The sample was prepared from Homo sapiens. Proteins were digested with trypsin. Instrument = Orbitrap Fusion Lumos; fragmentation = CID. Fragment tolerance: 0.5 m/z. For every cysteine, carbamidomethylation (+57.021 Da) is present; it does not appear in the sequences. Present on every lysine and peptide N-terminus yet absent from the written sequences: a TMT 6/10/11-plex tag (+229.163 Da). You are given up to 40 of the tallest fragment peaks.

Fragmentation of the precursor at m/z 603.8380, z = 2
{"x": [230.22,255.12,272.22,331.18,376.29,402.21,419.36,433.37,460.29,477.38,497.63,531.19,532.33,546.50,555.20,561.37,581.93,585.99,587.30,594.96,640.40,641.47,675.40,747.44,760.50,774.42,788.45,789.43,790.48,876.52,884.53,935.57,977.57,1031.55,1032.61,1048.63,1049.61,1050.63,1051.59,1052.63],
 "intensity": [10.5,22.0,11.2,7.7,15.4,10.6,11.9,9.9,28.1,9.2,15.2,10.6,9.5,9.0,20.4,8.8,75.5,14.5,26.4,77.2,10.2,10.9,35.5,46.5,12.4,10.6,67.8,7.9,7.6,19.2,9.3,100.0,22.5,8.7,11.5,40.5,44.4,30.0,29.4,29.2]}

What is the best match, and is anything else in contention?
TETNIFPR
Confidence in the match: almost certain, 99%

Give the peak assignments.
y2+ 272.22, y3+ 419.36, y4+ 532.33, y6+ 747.44, y7+ 876.52, b1+ 331.18, b2+ 460.29, b3+ 561.37, b4+ 675.40, b5+ 788.45, b6+ 935.57, b7+ 1032.61, y2-NH3+ 255.12, y3-NH3+ 402.21, a5+ 760.50, precursor-H2O++ 594.96, b5+ isotope 789.43